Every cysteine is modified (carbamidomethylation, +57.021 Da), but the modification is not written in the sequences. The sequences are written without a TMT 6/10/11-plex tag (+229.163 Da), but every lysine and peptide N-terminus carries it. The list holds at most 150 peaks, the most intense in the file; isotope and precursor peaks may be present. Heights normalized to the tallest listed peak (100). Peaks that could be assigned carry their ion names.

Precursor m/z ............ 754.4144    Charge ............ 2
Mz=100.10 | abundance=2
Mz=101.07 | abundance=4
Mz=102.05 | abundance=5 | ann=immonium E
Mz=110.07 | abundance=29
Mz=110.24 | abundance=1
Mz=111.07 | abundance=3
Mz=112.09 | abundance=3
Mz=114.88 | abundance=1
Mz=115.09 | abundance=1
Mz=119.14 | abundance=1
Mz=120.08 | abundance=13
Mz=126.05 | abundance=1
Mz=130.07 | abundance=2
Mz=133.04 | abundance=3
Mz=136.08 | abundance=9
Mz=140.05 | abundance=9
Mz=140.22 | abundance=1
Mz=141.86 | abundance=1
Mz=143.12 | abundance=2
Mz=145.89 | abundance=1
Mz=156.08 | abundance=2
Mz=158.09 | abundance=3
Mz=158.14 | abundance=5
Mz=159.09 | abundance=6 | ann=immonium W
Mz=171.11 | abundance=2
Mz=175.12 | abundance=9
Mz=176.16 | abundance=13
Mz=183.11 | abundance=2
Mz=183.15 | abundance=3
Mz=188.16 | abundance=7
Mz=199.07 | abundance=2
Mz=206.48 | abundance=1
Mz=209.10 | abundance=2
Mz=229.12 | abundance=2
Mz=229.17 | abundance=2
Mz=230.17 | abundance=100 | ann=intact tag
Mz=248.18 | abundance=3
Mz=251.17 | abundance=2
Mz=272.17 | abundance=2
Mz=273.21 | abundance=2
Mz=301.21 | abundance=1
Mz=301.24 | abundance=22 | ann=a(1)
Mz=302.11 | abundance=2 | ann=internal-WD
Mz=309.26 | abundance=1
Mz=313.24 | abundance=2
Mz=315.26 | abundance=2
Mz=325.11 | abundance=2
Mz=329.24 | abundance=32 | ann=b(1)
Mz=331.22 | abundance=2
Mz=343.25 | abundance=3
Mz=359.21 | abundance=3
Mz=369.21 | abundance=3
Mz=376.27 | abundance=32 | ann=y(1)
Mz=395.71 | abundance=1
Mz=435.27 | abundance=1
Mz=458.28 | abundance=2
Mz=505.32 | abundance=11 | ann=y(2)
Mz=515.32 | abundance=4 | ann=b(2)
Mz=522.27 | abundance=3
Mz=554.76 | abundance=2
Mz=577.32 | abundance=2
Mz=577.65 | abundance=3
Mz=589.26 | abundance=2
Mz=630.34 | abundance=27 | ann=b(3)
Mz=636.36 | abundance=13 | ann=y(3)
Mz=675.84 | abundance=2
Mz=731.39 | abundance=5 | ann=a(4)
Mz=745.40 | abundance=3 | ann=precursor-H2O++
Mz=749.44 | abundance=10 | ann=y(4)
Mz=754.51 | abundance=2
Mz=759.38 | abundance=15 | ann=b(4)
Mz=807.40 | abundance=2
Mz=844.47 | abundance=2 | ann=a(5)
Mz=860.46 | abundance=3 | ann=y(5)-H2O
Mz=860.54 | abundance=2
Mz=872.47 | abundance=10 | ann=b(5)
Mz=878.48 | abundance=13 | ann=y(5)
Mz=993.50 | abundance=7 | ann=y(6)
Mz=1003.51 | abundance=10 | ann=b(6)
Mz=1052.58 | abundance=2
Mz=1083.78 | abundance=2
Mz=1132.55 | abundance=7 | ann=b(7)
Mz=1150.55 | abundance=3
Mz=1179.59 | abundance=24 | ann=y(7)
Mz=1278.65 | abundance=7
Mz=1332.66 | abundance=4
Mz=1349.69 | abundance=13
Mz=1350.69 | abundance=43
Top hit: VWDELMEK [near certain]
Molecular formula: C63[13C]8H112N12[15N]2O19S | Mass error: -1.0 ppm | Explained intensity: 58% | Backbone bonds with an ion: 7 of 7 | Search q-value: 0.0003 | Taxon: Nematostella vectensis | Observed mass: 1506.814 Da

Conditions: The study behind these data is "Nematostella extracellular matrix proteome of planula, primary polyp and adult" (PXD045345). The sample was taken from Nematostella vectensis. Recorded for this sample: material: decellularized mesoglea (extracellular matrix). Proteins were cut into peptides with trypsin. Instrument of acquisition: Q Exactive.